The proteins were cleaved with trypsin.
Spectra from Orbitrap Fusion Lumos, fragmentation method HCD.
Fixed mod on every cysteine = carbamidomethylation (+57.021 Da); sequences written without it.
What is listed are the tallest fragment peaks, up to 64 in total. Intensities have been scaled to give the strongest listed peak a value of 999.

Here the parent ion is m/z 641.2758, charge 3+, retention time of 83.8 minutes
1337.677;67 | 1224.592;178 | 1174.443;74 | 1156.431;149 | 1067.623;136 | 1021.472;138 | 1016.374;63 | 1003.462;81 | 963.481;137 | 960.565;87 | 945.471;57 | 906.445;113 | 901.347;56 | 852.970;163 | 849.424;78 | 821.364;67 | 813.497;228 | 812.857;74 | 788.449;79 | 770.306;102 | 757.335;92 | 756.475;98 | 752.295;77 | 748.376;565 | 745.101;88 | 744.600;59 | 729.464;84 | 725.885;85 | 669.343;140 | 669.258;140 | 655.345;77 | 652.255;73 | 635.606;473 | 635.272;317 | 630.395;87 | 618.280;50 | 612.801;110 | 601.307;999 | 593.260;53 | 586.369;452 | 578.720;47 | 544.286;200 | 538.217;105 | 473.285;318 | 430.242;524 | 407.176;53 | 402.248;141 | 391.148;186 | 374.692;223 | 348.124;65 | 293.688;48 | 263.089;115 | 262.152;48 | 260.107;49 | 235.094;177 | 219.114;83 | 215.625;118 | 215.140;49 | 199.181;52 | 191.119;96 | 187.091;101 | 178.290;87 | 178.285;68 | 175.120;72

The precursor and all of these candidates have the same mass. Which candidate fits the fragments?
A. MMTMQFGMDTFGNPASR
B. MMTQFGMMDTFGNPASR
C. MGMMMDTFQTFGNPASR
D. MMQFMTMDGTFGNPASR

The answer is D. For the b and y ions, the match counts are 12 for A, 11 for B, 10 for C and 19 for D.

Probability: 0.99
Ion assignments:
y6: 601.31
y7: 748.38
y4: 430.24
parent-NH3+++: 635.61
parent-H2O+++: 635.27
y7++: 374.69
y5: 544.29
b3: 391.15
a2: 235.09
b10-H2O: 1156.43
b5: 669.26
y10: 1021.47
y4++: 215.63
b2: 263.09
y9: 906.45
b4: 538.22
b6: 770.31
y14-H2O++: 757.34
y10-H2O: 1003.46
y8: 849.42
b6-H2O: 752.30
b10: 1174.44
y1: 175.12
y15-H2O++: 821.36
int TMD: 348.12
b8: 1016.37
b7: 901.35
int MQF: 407.18
y12-H2O++: 618.28
int MQ: 260.11
y2: 262.15